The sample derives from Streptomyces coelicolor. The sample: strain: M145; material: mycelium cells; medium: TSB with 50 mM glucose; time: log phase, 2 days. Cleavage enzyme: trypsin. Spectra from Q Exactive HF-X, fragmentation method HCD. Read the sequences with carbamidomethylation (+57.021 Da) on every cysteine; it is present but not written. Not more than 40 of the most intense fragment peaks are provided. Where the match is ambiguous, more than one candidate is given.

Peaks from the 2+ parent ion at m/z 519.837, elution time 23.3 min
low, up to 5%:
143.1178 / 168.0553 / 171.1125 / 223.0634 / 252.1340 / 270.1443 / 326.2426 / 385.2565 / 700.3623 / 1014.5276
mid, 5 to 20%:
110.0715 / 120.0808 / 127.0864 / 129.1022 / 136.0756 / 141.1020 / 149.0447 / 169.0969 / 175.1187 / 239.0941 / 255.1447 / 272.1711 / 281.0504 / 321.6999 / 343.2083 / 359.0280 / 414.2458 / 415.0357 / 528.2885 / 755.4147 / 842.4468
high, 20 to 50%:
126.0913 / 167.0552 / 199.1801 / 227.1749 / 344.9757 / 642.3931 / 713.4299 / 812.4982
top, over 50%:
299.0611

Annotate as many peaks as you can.
199.1801 = a2, 227.1749 = b2, 812.4982 = y7, 642.3931 = y5, 126.0913 = Imm-K(ac)-NH3, 713.4299 = y6, 321.6999 = y5(2+), 175.1187 = y1, 143.1178 = Imm-K(ac), 326.2426 = b3

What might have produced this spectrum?
LLVAPK(ac)SLR (99%)